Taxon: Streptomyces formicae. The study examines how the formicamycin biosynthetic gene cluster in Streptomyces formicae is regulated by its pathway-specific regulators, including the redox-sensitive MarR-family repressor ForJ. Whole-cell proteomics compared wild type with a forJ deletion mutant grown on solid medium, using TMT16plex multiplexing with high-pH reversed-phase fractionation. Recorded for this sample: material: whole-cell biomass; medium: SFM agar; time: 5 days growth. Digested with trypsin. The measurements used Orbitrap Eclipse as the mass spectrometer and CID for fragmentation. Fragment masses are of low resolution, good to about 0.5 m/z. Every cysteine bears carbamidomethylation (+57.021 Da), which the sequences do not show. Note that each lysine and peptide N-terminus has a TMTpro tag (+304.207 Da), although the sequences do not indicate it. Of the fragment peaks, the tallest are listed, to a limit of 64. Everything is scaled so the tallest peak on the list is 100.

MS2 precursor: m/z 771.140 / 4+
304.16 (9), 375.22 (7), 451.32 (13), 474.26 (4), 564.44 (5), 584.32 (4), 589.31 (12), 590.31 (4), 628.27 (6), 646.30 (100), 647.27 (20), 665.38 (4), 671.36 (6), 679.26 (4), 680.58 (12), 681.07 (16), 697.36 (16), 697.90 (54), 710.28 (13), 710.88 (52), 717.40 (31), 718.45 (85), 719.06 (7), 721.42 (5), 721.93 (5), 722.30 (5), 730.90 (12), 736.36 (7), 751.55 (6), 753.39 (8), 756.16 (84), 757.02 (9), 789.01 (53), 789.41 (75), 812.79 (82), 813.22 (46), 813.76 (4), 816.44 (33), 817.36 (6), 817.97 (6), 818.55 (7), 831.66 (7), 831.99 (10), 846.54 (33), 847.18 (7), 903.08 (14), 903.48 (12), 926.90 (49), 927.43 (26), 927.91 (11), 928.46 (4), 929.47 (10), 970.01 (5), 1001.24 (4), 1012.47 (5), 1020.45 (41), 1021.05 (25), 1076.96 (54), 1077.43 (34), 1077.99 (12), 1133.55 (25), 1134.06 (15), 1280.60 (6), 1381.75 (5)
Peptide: DYVESLRPETDEDWLIVAGDVAER (confidence 99%)
Theoretical neutral mass: 3080.5263 Da
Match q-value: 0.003
Observed mass: 3080.531 Da
Residues whose order the peaks leave open: D1-R7, P8-E9, T10-D13, E23-R24
Annotated peaks: {"y2": 304.16, "y3": 375.22, "y4": 474.26, "b7++": 584.32, "y5": 589.31, "y5 isotope": 590.31, "y6-H2O": 628.27, "y6": 646.30, "y6 isotope": 647.27, "b9++": 697.36, "y7": 717.40, "y8": 816.44, "y8 isotope": 817.36, "b13++": 927.43, "y9": 929.47, "b14++": 1020.45, "b15++": 1076.96, "b16++": 1133.55}